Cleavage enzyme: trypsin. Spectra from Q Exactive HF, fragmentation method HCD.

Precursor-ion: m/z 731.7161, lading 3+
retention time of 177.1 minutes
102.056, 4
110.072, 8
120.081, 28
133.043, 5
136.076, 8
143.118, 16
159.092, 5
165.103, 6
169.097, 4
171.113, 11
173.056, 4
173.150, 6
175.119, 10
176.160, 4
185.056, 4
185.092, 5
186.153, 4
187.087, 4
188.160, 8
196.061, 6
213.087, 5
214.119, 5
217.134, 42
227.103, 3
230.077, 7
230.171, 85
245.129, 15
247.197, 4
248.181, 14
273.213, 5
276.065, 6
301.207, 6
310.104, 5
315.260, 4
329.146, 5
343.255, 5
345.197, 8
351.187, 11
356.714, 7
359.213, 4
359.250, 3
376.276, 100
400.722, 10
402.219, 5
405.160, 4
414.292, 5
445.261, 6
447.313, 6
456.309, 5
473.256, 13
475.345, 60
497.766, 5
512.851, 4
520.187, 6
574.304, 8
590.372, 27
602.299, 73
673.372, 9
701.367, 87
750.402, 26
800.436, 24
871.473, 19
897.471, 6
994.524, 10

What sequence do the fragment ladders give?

In neutral form, the 3+ precursor at m/z 731.7161 has a mass of 2192.126 Da.

y ladder from the C-terminus, baseline water + proton = 19.018:
y1 376.276: +357.258 = K(+229.16)
y2 475.345: +99.069 = V
y3 590.372: +115.027 = D
y4 750.402: +160.030 = C(+57.02)
y5 897.471: +147.069 = F
y6 994.524: +97.053 = P
Delta mass, final y ion to intact peptide (MH+): 1198.61 = a gap, left open

b ladder (N-terminus first), start = proton (1.007):
b1 345.197: +344.190 = D with the terminal +229.16
b2 402.219: +57.022 = G
b3 473.256: +71.037 = A
b4 602.299: +129.043 = E
b5 701.367: +99.068 = V
b6 800.436: +99.069 = V
b7 871.473: +71.037 = A

Joining the ladders at b 871.473 and y 994.524: 328.14 = a gap, left open

The steps fix [TMT6plex]-DGAEVVA[328.14 Da]PFC[Carbamidomethyl]DVK[TMT6plex], where a mass stands for residues that they leave open.

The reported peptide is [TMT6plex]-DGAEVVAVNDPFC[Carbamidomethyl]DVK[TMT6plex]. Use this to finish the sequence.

- VND: calculated 328.138, observed 328.14
Total: 2192.119 Da calculated, 2192.126 Da from the precursor.

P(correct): 0.99
Assignments: 102.056 immonium E; 120.081 immonium F; 133.043 immonium C(cam); 143.118 internal-VA-CO; 171.113 internal-VA; 185.092 internal-DP-CO; 213.087 internal-DP; 214.119 internal-VN; 217.134 internal-PF-CO; 230.077 internal-ND; 230.171 whole tag; 245.129 internal-PF; 276.065 internal-C[Carbamidomethyl]D; 329.146 internal-VND; 345.197 b1; 359.250 y1-NH3; 376.276 y1; 402.219 b2; 405.160 internal-PFC[Carbamidomethyl]; 445.261 a3; 473.256 b3; 475.345 y2; 497.766 y6++; 520.187 internal-DPFC[Carbamidomethyl]; 574.304 a4; 590.372 y3; 602.299 b4; 673.372 a5; 701.367 b5; 750.402 y4; 800.436 b6; 871.473 b7; 897.471 y5; 994.524 y6